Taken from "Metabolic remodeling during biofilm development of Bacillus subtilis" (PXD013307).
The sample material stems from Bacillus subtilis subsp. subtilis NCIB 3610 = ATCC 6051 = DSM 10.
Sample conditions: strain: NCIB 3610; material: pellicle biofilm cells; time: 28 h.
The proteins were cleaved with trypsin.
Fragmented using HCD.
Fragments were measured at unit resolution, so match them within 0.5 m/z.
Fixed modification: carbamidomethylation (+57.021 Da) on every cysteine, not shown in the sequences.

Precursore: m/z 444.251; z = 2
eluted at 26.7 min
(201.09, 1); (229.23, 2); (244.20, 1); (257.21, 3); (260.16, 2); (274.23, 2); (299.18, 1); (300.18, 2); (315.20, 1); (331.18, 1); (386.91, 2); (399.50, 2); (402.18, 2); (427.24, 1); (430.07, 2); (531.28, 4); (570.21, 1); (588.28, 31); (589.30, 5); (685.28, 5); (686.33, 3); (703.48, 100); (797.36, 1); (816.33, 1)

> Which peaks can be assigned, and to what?
300.18: b3, 531.28: y5, 588.28: y6, 589.30: y6 isotope, 703.48: y7

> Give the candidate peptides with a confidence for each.
AIDGSGLVR
Conf.: near certain, 99%

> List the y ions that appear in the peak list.
y5, y6 and y7.